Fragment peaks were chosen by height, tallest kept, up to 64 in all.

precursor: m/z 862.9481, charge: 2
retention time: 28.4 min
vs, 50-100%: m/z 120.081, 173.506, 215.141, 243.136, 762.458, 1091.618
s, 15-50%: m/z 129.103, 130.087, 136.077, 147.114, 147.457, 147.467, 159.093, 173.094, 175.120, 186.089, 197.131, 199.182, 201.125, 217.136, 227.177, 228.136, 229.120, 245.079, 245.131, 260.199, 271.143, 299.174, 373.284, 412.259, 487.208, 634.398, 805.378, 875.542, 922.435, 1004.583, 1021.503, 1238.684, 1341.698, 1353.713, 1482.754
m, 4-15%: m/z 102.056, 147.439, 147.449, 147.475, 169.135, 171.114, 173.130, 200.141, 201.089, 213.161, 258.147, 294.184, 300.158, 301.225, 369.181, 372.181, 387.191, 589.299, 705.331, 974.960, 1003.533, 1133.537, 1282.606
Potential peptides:
1. LEEDFSEIQNFIIK, probability 0.99
Modified residues: none; Molecular formula: C79H121N17O26; Monoisotopic mass: 1723.8669 Da; Share of listed intensity explained: 50%; Cleavages seen: 11 of 13; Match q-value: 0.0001; From protein: Vacuolar transporter chaperone complex subunit 2 (VTC2, P43585); Residues: 380-393; Organism: Saccharomyces cerevisiae; Measured neutral mass: 1723.882 Da; Order not fixed by the main ion series: L1-E2, N10-F11
Fragment assignments:
imm F: 120.081
b2: 243.136
y9: 1091.618
a2: 215.141
y6: 762.458
y1-H2O: 129.103
internal II-CO: 199.182
y7: 875.542
y1: 147.114
y8: 1004.583
y11: 1353.713
y12: 1482.754
b4: 487.208
y1-NH3: 130.087
y2: 260.199
y10: 1238.684
y5: 634.398
internal II: 227.177
y3: 373.284
internal ED: 245.079
imm E: 102.056
b3: 372.181

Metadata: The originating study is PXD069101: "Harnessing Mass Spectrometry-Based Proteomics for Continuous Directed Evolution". Sample origin: Saccharomyces cerevisiae. Digestion was done with trypsin. Tandem mass spectra were obtained by HCD.